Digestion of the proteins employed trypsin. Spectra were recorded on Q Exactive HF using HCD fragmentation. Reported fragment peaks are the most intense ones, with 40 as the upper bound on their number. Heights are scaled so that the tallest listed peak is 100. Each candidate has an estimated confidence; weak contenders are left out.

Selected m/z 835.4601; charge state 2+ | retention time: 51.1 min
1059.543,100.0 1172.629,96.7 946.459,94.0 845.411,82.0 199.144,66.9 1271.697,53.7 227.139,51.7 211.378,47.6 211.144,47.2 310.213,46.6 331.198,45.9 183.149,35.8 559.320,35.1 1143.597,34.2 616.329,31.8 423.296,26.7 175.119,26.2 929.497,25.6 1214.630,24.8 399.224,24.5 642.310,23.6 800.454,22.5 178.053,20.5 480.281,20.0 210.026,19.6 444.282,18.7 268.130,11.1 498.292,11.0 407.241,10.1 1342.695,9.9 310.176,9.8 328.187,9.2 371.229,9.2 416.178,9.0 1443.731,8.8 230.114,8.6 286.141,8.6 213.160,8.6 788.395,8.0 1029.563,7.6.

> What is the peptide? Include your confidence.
{"STPIVILTGNDGIVDR": "99%"}

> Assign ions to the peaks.
175.12 -> y1, 183.15 -> int PI-CO, 211.14 -> int PI, 213.16 -> int IV, 268.13 -> b3-H2O, 286.14 -> b3, 310.21 -> int PIV, 328.19 -> int IVD, 371.23 -> a4, 399.22 -> b4, 423.30 -> int PIVI, 480.28 -> b5-H2O, 498.29 -> b5, 559.32 -> y5, 788.40 -> y7, 845.41 -> y8, 946.46 -> y9, 1059.54 -> y10, 1172.63 -> y11, 1271.70 -> y12

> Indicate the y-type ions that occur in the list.
y1, y5, y7, y8, y9, y10, y11 and y12.

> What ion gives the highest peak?
m/z 1059.543 = y10; the last 10 residues (LTGNDGIVDR), charge 1+.

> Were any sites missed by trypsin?
No, none.